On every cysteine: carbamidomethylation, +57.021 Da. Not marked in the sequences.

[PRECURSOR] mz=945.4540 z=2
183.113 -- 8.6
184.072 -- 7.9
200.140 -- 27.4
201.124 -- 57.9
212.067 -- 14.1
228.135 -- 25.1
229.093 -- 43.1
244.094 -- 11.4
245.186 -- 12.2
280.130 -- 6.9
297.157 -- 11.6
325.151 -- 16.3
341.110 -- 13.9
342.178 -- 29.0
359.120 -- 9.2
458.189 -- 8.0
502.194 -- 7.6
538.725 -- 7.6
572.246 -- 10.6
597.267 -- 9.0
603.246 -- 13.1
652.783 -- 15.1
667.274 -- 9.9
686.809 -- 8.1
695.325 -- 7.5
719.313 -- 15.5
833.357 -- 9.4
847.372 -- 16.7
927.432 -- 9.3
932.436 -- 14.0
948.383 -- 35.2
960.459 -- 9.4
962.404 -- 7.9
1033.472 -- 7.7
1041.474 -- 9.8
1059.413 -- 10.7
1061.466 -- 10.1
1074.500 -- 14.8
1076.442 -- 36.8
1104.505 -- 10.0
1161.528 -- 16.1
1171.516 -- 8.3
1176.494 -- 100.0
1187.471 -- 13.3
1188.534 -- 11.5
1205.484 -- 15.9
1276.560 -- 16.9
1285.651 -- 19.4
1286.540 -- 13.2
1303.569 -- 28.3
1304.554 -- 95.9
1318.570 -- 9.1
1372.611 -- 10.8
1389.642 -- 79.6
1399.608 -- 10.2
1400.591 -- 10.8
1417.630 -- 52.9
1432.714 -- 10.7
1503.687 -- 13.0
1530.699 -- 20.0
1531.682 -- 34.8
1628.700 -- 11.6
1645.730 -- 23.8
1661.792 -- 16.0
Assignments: 1176.494 is b11; 1304.554 is b12; 1389.642 is a13; 201.124 is a2; 1417.630 is b13; 229.093 is NN internal; 1531.682 is b14; 342.178 is INN internal; 200.140 is IN-CO internal; 228.135 is IN internal; 1645.730 is b15; 1285.651 is y11; 1276.560 is a12; 325.151 is b4-H2O; 1661.792 is y15; 652.783 is b12 2+; 1286.540 is b12-H2O; 1503.687 is a14; 245.186 is y2; 1628.700 is b15-NH3; 244.094 is DQ internal; 1432.714 is y12; 1061.466 is b10; 359.120 is EGGD internal; 458.189 is b5; 1033.472 is a10
Match: VEGGDFGNREDQINNLL
Confidence: confident
PTMs: none | Theoretical neutral mass: 1888.8915 Da | Error: +1.0 ppm | Cleavages seen: 9 of 16 | Precursor neutral mass: 1888.893 Da

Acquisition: Sample organism: Caenorhabditis elegans. Cleavage enzyme: chymotrypsin.